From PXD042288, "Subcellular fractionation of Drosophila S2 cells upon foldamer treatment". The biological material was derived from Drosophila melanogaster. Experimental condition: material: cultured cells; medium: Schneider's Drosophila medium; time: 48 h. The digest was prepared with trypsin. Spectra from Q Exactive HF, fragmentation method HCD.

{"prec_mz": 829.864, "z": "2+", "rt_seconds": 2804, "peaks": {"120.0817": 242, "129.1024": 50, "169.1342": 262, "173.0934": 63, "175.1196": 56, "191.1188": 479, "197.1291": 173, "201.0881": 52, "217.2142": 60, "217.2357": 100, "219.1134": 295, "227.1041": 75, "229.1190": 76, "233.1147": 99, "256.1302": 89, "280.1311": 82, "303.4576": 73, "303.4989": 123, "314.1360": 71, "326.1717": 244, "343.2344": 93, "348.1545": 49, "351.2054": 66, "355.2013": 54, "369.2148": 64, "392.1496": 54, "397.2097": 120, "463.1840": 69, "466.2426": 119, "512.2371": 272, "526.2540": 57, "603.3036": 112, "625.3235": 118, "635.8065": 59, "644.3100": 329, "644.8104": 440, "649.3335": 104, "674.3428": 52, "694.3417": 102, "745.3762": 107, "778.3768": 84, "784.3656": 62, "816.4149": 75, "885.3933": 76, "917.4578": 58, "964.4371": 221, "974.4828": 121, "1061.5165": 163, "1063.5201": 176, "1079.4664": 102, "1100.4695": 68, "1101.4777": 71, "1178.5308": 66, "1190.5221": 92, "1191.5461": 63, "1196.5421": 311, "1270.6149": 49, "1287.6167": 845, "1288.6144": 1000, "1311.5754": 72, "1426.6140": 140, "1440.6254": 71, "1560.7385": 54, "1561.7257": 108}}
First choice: AFEDPDVTHVEGEVD (likely, 75%); or anything else (long shot, 25%)
Labelled peaks: a2+ = 191.1188, y11+ = 1196.5421, b2+ = 219.1134, Imm-F = 120.0817, b13+ = 1426.6140, PDVTHV internal = 649.3335, y2+ = 233.1147, y8+ = 885.3933, y12+ = 1311.5754, y13+ = 1440.6254, b4+ = 463.1840, y11-H2O+ = 1178.5308, FED internal = 392.1496, b3+ = 348.1545